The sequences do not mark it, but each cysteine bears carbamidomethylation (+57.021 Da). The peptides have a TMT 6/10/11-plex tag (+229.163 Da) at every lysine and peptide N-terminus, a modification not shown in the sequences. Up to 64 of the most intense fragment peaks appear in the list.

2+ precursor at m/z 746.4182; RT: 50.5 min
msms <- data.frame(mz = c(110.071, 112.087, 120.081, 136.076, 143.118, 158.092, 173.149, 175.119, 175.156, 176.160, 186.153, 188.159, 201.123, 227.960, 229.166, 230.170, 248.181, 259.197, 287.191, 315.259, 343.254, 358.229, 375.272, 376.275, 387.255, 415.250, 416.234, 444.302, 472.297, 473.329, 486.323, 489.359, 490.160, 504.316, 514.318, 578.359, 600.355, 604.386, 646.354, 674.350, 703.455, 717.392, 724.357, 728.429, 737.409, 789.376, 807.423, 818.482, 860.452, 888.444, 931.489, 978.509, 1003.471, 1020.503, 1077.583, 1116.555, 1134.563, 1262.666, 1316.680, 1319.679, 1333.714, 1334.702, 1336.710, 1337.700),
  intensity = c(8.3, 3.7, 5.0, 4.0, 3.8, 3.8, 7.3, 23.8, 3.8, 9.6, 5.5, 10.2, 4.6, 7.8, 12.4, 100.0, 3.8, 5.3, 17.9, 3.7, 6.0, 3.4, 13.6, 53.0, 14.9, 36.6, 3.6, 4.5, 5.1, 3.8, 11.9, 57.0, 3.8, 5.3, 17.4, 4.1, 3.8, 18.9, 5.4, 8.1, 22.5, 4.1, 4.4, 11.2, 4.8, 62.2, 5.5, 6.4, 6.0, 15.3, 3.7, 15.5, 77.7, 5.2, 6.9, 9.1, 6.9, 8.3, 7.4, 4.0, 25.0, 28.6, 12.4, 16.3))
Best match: GQVCDVDIK
Assignment confidence: very strong
Could also be: none found
Mods: only the fixed ones | Share of listed intensity explained: 65% | Bond coverage: 8 of 8 | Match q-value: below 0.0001 | Species: Drosophila melanogaster | Neutral mass: 1490.822 Da | Stretches of unproven order: none
Assigned peaks:
  376.275 y1+
  489.359 y2+
  604.386 y3+
  703.455 y4+
  818.482 y5+
  978.509 y6+
  1077.583 y7+
  287.191 b1+
  415.250 b2+
  514.318 b3+
  674.350 b4+
  789.376 b5+
  888.444 b6+
  1003.471 b7+
  1116.555 b8+
  259.197 a1+
  387.255 a2+
  486.323 a3+
  646.354 a4+
  860.452 a6+
  737.409 parent-H2O++
  490.160 CDVD internal
  230.170 tag ion

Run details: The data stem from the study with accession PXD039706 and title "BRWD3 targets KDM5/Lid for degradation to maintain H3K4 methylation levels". Sample species: Drosophila melanogaster. Recorded for this sample: material: embryos; time: 18-24 h after egg laying; extract: anti-HA immunoprecipitation; mixed conditions: BRWD3-HA IP and Oregon-R control IP, 3 replicates each. Proteins were cut into peptides with trypsin. Tandem mass spectra were obtained on Orbitrap Fusion by means of HCD fragmentation.